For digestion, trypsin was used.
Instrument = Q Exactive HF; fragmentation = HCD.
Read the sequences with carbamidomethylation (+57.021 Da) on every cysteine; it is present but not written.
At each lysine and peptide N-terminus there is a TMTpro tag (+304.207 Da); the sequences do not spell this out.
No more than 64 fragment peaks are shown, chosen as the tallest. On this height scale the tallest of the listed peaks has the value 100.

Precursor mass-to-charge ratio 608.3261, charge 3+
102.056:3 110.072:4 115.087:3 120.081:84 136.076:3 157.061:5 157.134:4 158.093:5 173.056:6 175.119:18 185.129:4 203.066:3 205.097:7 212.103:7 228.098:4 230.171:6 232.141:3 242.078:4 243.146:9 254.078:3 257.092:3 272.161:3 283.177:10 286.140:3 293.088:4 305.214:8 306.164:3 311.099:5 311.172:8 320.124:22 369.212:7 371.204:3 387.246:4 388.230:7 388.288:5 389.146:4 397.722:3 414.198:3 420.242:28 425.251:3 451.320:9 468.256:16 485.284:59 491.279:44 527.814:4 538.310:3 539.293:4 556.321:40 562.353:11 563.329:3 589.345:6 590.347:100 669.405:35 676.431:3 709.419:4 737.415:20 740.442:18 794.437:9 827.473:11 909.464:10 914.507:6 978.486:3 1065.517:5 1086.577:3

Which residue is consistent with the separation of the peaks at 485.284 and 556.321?
A residue mass of 71.037, that of alanine (A), matches the observed gap of 71.037.

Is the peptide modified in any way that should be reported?
Yes, specifically deamidation on N1.

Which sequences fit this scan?
N(+0.98)AVFGDSSALAPGGVR
Probability: 0.99
Close rivals: none

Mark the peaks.
y1	175.119
y4	388.230
y5	485.284
y5++	243.146
y6	556.321
y7	669.405
y8	740.442
y9	827.473
y10	914.507
b1	420.242
b2	491.279
b3	590.347
b4	737.415
b5	794.437
b6	909.464
y1-NH3	158.093
y4-NH3	371.204
y5-NH3	468.256
y6-NH3	539.293
b7-H2O	978.486
b8-H2O	1065.517
a3	562.353
a4	709.419
internal-AL-CO	157.134
internal-GD	173.056
internal-AL	185.129
internal-DS	203.066
internal-FG	205.097
internal-PGG	212.103
internal-SAL	272.161
internal-PGGV	311.172
internal-FGD	320.124
imm. F	120.081
intact tag	305.214

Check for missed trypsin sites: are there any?
No site was missed.